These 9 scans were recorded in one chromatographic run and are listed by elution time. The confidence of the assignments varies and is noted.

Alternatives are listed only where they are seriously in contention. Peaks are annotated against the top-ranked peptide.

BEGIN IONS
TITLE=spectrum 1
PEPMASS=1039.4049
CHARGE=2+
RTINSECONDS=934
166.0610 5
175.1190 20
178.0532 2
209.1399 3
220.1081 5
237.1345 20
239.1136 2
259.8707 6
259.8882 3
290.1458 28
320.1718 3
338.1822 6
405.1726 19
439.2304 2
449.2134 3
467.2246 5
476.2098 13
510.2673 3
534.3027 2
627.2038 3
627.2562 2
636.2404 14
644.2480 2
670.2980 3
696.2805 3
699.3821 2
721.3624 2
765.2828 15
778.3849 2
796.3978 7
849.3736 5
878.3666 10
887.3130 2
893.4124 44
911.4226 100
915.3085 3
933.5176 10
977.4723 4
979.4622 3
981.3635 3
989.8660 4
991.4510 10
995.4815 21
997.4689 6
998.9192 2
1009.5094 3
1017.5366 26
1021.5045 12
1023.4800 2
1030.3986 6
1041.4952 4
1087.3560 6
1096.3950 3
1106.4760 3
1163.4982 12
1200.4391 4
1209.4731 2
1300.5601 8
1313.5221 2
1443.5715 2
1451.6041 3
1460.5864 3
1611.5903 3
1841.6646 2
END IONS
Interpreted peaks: [(175.12, "y1 +R"), (290.15, "y2 +D"), (405.17, "y3 +D"), (476.21, "y4 +A"), (636.24, "y5 +C[Carbamidomethyl]"), (765.28, "y6 +E"), (878.37, "y7 +L"), (991.45, "y8 +L"), (1106.48, "y9 +D"), (1163.50, "y10 +G"), (1300.56, "y11 +H"), (1460.59, "y12 +C[Carbamidomethyl]"), (1611.59, "y13 +C[Trioxidation]"), (1841.66, "y15 +TE"), (989.87, "y16++ +H"), (237.13, "b2 +VH"), (338.18, "b3 +T"), (467.22, "b4 +E"), (915.31, "b7 +C[Trioxidation]C[Carbamidomethyl]H"), (1087.36, "b9 +GD"), (1200.44, "b10 +L"), (1313.52, "b11 +L"), (1443.57, "y12-NH3"), (981.36, "y16-NH3++"), (320.17, "b3-H2O"), (449.21, "b4-H2O"), (209.14, "a2"), (439.23, "a4"), (887.31, "a7"), (1030.40, "prec-H2O++"), (239.11, "internal-HT")]
Candidate sequences:
* VHTEC[Trioxidation]C[Carbamidomethyl]HGDLLEC[Carbamidomethyl]ADDR (90%)
Molecular formula: C79H124N26O34S3; Calculated mass: 2076.7935 Da; Explained intensity: 44%; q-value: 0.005

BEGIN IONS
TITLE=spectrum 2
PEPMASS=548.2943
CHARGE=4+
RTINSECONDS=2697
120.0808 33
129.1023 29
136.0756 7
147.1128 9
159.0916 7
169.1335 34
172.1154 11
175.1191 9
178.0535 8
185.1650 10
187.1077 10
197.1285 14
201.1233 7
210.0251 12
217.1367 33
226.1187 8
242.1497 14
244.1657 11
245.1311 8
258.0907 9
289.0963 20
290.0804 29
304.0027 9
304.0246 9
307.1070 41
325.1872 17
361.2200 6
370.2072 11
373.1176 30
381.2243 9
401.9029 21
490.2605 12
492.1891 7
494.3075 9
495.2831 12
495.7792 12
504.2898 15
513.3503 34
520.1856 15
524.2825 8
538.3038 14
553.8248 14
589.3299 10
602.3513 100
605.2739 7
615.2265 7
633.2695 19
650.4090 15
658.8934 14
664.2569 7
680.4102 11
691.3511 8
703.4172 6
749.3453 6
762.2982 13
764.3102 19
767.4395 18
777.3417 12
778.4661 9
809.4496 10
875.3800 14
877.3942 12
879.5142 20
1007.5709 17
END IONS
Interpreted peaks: [(147.11, "y1 +K"), (244.17, "y2 +P"), (381.22, "y3 +H"), (494.31, "y4 +I"), (680.41, "y6 +SV"), (767.44, "y7 +S"), (129.10, "y1-H2O"), (120.08, "imm F")]
Candidate sequences:
* TKDGKLPFC[Carbamidomethyl]AM[Oxidation]GVSSVIHPK picked at isotope +2 (85%)
Molecular formula: C96H158N26O28S2; Calculated mass: 2187.1180 Da; Explained intensity: 13%; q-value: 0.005

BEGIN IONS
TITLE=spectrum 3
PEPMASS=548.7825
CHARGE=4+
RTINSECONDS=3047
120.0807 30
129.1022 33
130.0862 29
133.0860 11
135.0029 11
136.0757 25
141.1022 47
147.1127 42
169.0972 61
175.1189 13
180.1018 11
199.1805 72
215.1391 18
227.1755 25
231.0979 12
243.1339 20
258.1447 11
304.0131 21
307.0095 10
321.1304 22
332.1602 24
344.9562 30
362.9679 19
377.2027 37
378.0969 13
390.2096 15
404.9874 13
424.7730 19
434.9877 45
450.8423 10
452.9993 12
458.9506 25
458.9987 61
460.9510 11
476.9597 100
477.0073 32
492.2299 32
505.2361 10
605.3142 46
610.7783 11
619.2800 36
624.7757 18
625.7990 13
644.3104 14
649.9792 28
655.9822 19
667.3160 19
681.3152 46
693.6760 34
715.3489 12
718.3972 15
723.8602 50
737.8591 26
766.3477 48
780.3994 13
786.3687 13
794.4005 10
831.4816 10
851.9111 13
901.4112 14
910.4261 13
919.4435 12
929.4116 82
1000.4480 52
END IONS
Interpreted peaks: [(147.11, "y1 +K"), (377.20, "y3 +TE"), (492.23, "y4 +D"), (605.31, "y5 +I"), (718.40, "y6 +I"), (831.48, "y7 +L"), (655.98, "y16+++"), (693.68, "y17+++ +L"), (227.18, "b2 +LL"), (681.32, "b11++"), (737.86, "b12++ +L"), (794.40, "b13++ +I"), (129.10, "y1-H2O"), (130.09, "y1-NH3"), (258.14, "y2-H2O"), (180.10, "y3-H2O++"), (199.18, "a2")]
Candidate sequences:
* LLEEIEEKNPQLIIDTEK, carrying a calcium ion in place of two protons (+37.947 Da) at an undetermined site (40%)

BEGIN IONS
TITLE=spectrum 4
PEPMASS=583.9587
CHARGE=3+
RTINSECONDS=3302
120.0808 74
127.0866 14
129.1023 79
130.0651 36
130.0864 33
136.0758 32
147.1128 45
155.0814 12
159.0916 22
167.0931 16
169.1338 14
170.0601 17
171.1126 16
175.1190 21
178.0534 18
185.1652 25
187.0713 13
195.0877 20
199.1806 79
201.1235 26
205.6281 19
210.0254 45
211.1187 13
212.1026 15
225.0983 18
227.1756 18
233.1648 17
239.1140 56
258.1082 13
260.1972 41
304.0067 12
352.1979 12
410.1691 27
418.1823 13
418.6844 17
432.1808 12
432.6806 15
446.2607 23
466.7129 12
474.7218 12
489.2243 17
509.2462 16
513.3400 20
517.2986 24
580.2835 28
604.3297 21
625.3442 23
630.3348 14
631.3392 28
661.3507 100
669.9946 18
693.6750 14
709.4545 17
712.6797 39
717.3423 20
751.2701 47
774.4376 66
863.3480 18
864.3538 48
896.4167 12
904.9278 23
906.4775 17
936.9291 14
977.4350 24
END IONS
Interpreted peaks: [(147.11, "y1 +K"), (260.20, "y2 +L"), (446.26, "y4 +GE"), (517.30, "y5 +A"), (604.33, "y6 +S"), (661.35, "y7 +G"), (774.44, "y8 +L"), (863.35, "b7"), (432.18, "b7++"), (129.10, "y1-H2O"), (130.09, "y1-NH3"), (201.12, "a2"), (258.11, "internal-AGE")]
Candidate sequences:
* DIKPENLLLGSAGELK with an iron(III) ion in place of three protons (+52.911 Da); the site is not settled (90%)

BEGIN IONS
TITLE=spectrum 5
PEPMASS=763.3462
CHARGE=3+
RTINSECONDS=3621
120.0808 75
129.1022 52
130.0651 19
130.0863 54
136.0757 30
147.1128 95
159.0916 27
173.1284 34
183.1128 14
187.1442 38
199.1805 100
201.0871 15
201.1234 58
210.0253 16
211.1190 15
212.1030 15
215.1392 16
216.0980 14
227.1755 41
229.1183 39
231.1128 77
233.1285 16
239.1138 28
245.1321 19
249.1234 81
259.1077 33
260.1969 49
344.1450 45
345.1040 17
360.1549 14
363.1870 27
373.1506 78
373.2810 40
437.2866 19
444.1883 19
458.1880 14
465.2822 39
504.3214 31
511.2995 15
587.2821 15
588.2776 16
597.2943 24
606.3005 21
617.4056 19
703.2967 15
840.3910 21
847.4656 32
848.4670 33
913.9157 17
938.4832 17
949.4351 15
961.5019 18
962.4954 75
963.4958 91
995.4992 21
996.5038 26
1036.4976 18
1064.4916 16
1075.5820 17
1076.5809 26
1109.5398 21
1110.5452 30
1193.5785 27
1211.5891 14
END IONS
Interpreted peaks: [(147.11, "y1 +K"), (363.19, "y3 +SE"), (1036.50, "y9"), (587.28, "y10++ +H"), (913.92, "y15++"), (949.44, "y16++ +A"), (129.10, "y1-H2O"), (130.09, "y1-NH3"), (840.39, "y14-H2O++"), (259.11, "b2-H2O"), (373.15, "b3-H2O"), (444.19, "b4-H2O"), (249.12, "a2"), (120.08, "imm F")]
Candidate sequences:
* EFNAET[Formyl]FTFHADIC[Carbamidomethyl]TLSEK (20%)
* EFNAETFT[Formyl]FHADIC[Carbamidomethyl]TLSEK (20%)

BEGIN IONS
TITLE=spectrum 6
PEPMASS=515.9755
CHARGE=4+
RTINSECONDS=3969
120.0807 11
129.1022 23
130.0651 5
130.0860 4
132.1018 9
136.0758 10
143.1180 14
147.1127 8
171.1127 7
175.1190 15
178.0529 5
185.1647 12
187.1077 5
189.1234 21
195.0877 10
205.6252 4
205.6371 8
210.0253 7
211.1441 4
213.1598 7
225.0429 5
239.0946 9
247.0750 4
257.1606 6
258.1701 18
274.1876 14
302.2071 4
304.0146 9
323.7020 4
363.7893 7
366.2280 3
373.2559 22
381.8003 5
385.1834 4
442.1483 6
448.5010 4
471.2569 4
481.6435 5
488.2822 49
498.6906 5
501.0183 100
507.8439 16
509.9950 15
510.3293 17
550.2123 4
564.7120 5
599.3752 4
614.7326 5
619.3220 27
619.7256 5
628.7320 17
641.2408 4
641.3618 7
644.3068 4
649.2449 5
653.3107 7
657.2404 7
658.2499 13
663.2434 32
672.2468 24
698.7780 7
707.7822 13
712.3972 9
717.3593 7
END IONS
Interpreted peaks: [(175.12, "y1 +R"), (274.19, "y2 +V"), (373.26, "y3 +V"), (488.28, "y4 +D"), (619.32, "y5 +M"), (195.09, "b2 +GH"), (442.15, "b8++"), (498.69, "b9++ +L"), (628.73, "b11++ +ME"), (672.25, "b12++ +S"), (257.16, "y2-NH3"), (471.26, "y4-NH3"), (619.73, "b11-H2O++"), (663.24, "b12-H2O++"), (136.08, "imm Y")]
Candidate sequences:
* GHYTEGAELMESVMDVVR + a calcium ion in place of two protons (+37.947 Da) (site open) (90%)

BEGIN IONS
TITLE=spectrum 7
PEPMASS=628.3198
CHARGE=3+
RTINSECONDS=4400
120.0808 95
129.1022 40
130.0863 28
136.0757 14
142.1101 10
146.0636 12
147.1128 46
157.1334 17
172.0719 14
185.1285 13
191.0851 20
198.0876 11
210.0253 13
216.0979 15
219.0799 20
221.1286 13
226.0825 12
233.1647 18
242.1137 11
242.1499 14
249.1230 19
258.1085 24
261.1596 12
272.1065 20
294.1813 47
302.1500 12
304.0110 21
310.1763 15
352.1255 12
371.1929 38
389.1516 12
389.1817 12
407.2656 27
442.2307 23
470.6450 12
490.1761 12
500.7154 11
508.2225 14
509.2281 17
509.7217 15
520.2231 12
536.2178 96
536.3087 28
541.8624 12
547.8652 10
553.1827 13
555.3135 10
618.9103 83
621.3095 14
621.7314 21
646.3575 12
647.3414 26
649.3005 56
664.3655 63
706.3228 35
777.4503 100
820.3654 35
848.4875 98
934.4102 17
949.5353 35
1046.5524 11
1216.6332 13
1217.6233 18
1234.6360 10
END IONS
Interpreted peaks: [(147.11, "y1 +K"), (294.18, "y2 +F"), (407.27, "y3 +L"), (536.31, "y4 +E"), (664.37, "y5 +Q"), (777.45, "y6 +I"), (848.49, "y7 +A"), (949.54, "y8 +T"), (1234.64, "y11 +GNN"), (389.15, "b4"), (536.22, "b5 +F"), (649.30, "b6 +I"), (706.32, "b7 +G"), (820.37, "b8 +N"), (934.41, "b9 +N"), (129.10, "y1-H2O"), (130.09, "y1-NH3"), (646.36, "y5-H2O"), (647.34, "y5-NH3"), (1046.55, "y9-NH3"), (1216.63, "y11-H2O"), (1217.62, "y11-NH3"), (242.11, "b3-CH4SO"), (508.22, "a5"), (621.31, "a6"), (157.13, "internal-AI-CO"), (172.07, "internal-GN"), (185.13, "internal-AI"), (198.09, "internal-NT-H2O"), (216.10, "internal-NT"), (233.16, "internal-FI-CO"), (242.15, "internal-IQ"), (258.11, "internal-QE"), (261.16, "internal-FI"), (302.15, "internal-AT[Dehydrated]F"), (371.19, "internal-IQE"), (389.18, "internal-SAT[Dehydrated]F"), (442.23, "internal-AIQE"), (120.08, "imm F")]
Candidate sequences:
* M[Oxidation]SAT[Dehydrated]FIGNNTAIQELFK (55%)
* M[Oxidation]S[Dehydrated]ATFIGNNTAIQELFK (35%)

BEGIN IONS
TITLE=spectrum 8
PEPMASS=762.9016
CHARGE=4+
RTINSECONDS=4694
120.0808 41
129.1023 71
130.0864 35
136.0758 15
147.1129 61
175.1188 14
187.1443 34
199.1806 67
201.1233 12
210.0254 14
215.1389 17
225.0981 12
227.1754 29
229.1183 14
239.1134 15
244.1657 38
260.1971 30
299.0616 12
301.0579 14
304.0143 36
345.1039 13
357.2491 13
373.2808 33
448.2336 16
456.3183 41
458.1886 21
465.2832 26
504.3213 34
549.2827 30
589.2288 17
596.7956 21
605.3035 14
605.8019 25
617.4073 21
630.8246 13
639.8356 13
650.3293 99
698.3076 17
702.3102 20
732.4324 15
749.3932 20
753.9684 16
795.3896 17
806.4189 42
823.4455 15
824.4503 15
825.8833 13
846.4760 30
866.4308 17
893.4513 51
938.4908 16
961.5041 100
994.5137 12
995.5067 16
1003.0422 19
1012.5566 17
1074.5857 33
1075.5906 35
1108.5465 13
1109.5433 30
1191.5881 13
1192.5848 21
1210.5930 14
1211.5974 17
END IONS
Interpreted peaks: [(175.12, "y1 +R"), (448.23, "y3 +C[Carbamidomethyl]L"), (549.28, "y4 +T"), (650.33, "y5 +T"), (749.39, "y6 +V"), (806.42, "y7 +G"), (893.45, "y8 +S"), (215.14, "b2 +TL"), (456.32, "b4 +KL"), (1003.04, "b19-H2O++"), (187.14, "a2"), (136.08, "imm Y")]
Candidate sequences:
* TLKLPTPTYGDLNHLVSATMSGVTTC[Carbamidomethyl]LR picked at isotope +2 (85%)
Molecular formula: C132H220N36O42S2; Calculated mass: 3045.5627 Da; Explained intensity: 24%; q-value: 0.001

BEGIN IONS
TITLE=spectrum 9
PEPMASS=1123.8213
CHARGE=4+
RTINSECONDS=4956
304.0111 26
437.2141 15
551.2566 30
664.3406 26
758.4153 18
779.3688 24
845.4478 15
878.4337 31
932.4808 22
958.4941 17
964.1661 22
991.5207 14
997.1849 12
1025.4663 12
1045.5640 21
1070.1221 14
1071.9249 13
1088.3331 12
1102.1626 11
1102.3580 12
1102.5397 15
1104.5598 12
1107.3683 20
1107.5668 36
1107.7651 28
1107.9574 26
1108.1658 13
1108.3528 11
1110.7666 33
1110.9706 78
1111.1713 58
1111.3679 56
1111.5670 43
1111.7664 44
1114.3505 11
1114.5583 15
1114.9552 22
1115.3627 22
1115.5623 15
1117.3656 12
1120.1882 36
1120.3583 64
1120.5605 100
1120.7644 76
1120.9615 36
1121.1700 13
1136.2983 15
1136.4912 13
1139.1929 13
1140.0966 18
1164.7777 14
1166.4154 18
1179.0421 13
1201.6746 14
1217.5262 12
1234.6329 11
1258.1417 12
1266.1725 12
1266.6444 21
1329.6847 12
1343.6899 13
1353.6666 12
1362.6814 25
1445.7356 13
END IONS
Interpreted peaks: [(1362.68, "y12"), (437.21, "b4"), (551.26, "b5 +N"), (664.34, "b6 +I"), (779.37, "b7 +D"), (878.43, "b8 +V"), (991.52, "b9 +L"), (1120.56, "b10 +E"), (845.45, "y7-NH3")]
Candidate sequences:
* LGEHNIDVLEGNEQFINAAKIITHPNFN[Deamidated]GNTLDNDIM[Oxidation]LIK (20%)
* LGEHNIDVLEGNEQFINAAKIITHPNFNGNTLDNDIM[Oxidation]LIK picked at isotope +1 (10%)
* LGEHNIDVLEGNEQFIN[Deamidated]AAKIITHPNFNGNTLDNDIM[Oxidation]LIK (10%)
* LGEHNIDVLEGN[Deamidated]EQFINAAKIITHPNFNGNTLDNDIM[Oxidation]LIK (5%)

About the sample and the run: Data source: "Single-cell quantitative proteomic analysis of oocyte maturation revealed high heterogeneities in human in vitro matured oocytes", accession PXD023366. The sample under study is from Homo sapiens. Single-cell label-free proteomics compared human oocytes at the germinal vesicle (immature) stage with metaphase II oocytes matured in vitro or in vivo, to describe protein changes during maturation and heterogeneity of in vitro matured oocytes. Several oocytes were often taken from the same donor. The sample: material: oocyte (single cell); time: metaphase II; treatment: in vivo maturation. The digest was prepared with trypsin. Mass spectrometer Q Exactive HF, fragmentation HCD.